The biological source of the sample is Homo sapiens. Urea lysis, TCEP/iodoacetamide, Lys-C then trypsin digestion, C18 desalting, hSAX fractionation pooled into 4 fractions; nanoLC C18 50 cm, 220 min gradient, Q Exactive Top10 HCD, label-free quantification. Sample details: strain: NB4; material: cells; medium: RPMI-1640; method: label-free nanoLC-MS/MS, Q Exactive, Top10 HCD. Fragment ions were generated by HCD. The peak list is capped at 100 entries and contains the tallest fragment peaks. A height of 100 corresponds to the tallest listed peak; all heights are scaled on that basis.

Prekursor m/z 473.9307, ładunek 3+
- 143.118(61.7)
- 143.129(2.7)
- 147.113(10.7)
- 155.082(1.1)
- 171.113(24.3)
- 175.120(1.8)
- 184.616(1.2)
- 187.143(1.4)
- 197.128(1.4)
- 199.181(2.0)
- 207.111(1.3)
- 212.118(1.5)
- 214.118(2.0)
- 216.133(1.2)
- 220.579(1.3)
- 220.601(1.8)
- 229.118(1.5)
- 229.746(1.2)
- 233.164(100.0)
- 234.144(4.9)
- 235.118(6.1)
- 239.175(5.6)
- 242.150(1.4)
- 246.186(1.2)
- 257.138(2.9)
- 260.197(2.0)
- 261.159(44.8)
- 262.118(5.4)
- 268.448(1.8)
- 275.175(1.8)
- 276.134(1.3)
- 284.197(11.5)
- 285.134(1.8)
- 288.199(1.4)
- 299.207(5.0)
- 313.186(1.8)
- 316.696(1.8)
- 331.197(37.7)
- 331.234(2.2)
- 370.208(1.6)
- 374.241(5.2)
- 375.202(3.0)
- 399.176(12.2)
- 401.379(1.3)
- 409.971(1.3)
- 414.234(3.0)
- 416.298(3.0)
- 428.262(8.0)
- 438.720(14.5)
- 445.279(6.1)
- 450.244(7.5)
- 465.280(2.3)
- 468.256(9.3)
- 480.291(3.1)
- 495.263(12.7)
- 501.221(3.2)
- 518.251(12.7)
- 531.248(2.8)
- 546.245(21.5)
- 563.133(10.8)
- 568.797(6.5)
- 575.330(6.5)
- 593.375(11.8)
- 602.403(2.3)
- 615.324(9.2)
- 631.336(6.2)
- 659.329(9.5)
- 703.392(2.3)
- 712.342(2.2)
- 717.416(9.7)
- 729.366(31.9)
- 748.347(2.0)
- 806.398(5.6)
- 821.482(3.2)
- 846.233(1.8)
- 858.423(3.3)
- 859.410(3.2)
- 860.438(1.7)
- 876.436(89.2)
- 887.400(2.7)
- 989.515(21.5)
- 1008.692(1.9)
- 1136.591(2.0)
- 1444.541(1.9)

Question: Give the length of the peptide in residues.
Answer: 12 residues long.

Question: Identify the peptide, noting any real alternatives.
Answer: {"GLLFIFNFHPSK": "99%"}

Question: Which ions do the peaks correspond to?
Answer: 147.11: y1; 234.14: y2; 331.20: y3; 468.26: y4; 615.32: y5; 729.37: y6; 876.44: y7; 438.72: y7++; 989.52: y8; 495.26: y8++; 1136.59: y9; 568.80: y9++; 171.11: b2; 284.20: b3; 216.13: y2-H2O; 313.19: y3-H2O; 450.24: y4-H2O; 712.34: y6-NH3; 858.42: y7-H2O; 859.41: y7-NH3; 143.12: a2; 233.16: internal-LF-CO; 235.12: internal-HP; 257.14: internal-FH-CO; 261.16: internal-LF; 262.12: internal-FN; 285.13: internal-FH; 374.24: internal-LLF; 375.20: internal-IFN; 399.18: internal-NFH; 546.25: internal-FNFH

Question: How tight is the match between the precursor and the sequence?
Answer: Theoretical m/z = 473.9310, thus error = -0.6 ppm.